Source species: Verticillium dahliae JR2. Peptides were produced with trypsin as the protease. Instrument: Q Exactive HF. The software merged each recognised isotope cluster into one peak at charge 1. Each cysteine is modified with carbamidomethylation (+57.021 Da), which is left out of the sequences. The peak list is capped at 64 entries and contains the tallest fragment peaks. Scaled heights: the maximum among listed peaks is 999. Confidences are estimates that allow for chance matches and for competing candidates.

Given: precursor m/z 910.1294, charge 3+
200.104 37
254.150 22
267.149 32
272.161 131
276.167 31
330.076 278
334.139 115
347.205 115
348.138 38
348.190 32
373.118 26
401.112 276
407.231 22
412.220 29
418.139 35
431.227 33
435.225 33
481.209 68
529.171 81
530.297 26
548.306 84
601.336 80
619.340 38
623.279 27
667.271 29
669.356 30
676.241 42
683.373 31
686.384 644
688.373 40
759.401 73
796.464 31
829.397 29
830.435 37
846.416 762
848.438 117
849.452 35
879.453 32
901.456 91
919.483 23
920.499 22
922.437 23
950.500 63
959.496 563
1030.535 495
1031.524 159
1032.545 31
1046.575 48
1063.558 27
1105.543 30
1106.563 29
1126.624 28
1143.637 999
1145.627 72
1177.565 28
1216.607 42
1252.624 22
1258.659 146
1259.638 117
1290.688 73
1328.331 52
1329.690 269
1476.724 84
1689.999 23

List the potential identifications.
TAVYLASAAAGEFFADIALCPLEATR (confidence 0.99)

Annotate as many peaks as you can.
* 200.104 = int(AAG)
* 254.150 = b3-18
* 272.161 = b3
* 276.167 = y2
* 334.139 = int(GEF)
* 347.205 = y3
* 348.190 = int(YLA)
* 407.231 = a4
* 435.225 = b4
* 481.209 = int(GEFF)
* 530.297 = b5-18
* 548.306 = b5
* 601.336 = b6-18
* 619.340 = b6
* 669.356 = y6-17
* 686.384 = y6
* 688.373 = b7-18
* 759.401 = b8-18
* 829.397 = y7-17
* 830.435 = b9-18
* 846.416 = y7
* 848.438 = b9
* 919.483 = b10
* 959.496 = y8
* 1030.535 = y9
* 1105.543 = b12
* 1143.637 = y10
* 1252.624 = b13
* 1258.659 = y11
* 1329.690 = y12
* 1476.724 = y13

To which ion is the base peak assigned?
The signal at m/z 1143.637 corresponds to y10, namely the last 10 residues (IALCPLEATR), charge 1+.